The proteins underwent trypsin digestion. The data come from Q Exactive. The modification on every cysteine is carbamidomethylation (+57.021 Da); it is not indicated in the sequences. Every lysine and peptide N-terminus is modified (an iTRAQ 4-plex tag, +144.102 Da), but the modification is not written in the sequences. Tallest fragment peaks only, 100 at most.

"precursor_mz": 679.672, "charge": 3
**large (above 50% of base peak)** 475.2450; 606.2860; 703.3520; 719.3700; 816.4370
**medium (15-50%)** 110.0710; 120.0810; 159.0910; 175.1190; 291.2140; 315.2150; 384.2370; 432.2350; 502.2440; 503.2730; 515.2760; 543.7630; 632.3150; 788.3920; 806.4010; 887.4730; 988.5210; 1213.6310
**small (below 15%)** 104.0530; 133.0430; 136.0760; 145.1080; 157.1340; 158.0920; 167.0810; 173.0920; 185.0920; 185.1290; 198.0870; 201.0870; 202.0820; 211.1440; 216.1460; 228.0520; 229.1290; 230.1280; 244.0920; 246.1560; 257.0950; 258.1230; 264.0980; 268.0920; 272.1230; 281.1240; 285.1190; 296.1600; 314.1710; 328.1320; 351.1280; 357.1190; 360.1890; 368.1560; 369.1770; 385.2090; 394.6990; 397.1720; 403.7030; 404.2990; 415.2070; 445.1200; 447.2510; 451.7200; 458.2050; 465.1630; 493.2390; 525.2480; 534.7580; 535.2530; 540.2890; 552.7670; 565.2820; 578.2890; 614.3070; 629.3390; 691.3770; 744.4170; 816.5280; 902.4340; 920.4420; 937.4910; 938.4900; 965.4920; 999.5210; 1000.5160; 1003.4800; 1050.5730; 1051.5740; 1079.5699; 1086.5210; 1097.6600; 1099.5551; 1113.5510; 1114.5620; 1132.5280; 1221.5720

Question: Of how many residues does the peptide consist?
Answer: Number of residues: 17.

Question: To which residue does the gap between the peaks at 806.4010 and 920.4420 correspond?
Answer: The distance between the peaks is 114.0410, which fits the residue mass of asparagine (N), 114.0429.

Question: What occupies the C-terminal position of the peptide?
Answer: The residue is arginine (R).

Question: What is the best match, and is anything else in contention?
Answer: AVCMLSNT[Formyl]TAIAEAWAR
Probability correct: 0.85

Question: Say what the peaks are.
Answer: 104.0530 immonium M; 133.0430 immonium C(cam); 145.1080 cleaved tag; 157.1340 internal-AI-CO; 158.0920 y1-NH3; 159.0910 immonium W; 173.0920 internal-TA; 175.1190 y1; 185.1290 internal-AI; 201.0870 internal-AE; 202.0820 internal-SN; 216.1460 b1; 229.1290 y2-NH3; 230.1280 internal-AW-CO; 244.0920 internal-NT[Formyl]; 246.1560 y2; 258.1230 internal-AW; 272.1230 internal-AEA; 296.1600 internal-IAE-H2O; 314.1710 internal-IAE; 315.2150 b2; 385.2090 internal-AIAE; 415.2070 y3-NH3; 432.2350 y3; 447.2510 a3; 458.2050 internal-AEAW; 475.2450 b3; 503.2730 y4; 578.2890 a4; 606.2860 b4; 614.3070 y5-H2O; 632.3150 y5; 691.3770 a5; 703.3520 y6; 719.3700 b5; 788.3920 b6-H2O; 806.4010 b6; 816.4370 y7; 887.4730 y8; 902.4340 b7-H2O; 920.4420 b7; 988.5210 y9; 1099.5551 y10-H2O; 1132.5280 b9-H2O; 1221.5720 b10

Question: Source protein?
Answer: Tubulin alpha-1A chain (Tuba1a, P68369), residues 374 to 390 (other genes whose proteins hold it: 6).